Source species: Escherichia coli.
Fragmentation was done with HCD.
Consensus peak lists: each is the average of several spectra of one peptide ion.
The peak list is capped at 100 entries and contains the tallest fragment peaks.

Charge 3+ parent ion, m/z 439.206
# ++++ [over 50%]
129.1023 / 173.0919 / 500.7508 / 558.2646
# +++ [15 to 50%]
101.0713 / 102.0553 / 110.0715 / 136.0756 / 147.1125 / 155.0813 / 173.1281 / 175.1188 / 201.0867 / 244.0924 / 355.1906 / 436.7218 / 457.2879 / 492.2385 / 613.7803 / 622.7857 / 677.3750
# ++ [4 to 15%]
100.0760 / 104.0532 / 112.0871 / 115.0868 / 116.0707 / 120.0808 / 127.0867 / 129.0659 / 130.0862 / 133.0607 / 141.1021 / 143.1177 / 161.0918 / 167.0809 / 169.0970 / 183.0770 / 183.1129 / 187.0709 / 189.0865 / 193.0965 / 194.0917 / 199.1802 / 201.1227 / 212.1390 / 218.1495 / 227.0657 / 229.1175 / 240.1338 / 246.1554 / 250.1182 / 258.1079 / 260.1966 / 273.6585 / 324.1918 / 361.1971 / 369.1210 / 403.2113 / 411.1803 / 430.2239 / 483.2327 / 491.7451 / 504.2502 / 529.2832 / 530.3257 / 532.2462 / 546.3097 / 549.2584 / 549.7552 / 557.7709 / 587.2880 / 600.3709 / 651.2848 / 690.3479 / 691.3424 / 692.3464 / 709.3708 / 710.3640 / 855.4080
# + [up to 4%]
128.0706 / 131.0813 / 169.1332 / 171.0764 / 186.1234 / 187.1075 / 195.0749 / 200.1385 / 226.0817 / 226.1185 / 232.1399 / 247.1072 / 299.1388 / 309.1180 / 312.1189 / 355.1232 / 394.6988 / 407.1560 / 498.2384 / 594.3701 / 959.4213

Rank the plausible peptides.
* AEN(deam)QYYGTGRR [secure]

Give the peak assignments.
175.12 is y1, 546.31 is y5, 273.66 is y5(2+), 709.37 is y6, 355.19 is y6(2+), 436.72 is y7(2+), 500.75 is y8(2+), 558.26 is y9(2+), 622.79 is y10(2+), 201.09 is b2, 529.28 is y5-NH3, 692.35 is y6-NH3, 855.41 is y7-NH3, 491.75 is y8-H2O(2+), 492.24 is y8-NH3(2+), 549.26 is y9-H2O(2+), 549.76 is y9-NH3(2+), 613.78 is y10-H2O(2+), 183.08 is b2-H2O, 173.09 is a2, 244.09 is int. N(deam)Q, 407.16 is int. N(deam)QY, 101.07 is immonium Q, 102.06 is immonium E, 112.09 is immonium R-NH3, 136.08 is immonium Y

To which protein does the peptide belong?
Small ribosomal subunit protein uS9 (rpsI, P0A7X3), residues 2 to 12.

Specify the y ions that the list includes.
y1, y5, y6, y7, y8, y9 and y10.